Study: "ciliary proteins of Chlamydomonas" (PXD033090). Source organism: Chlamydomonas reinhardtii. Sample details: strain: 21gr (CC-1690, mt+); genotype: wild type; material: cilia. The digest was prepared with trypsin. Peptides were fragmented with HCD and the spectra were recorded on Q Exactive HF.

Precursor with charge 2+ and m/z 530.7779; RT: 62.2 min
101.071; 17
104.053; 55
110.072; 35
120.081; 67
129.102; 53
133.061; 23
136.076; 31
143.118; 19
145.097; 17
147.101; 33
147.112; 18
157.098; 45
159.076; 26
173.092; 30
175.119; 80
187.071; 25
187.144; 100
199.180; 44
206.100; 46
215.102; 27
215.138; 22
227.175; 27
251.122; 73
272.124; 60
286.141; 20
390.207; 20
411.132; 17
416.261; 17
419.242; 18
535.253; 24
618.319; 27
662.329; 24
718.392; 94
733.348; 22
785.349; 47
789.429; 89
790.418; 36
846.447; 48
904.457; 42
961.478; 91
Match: VGDAGELLMR
P(correct): 0.99
Runners-up: nothing close
Modifications: none | Chemical formula: C44H77N13O15S | Matched intensity: 39% | Bond coverage: 6 of 9 | Observed mass: 1059.541 Da | Residues whose order the peaks leave open: G5-L7, L8-M9
Explained peaks: 104.053 = immonium M | 129.102 = a2 | 157.098 = b2 | 175.119 = y1 | 272.124 = b3 | 419.242 = y3 | 718.392 = y6 | 789.429 = y7 | 904.457 = y8 | 961.478 = y9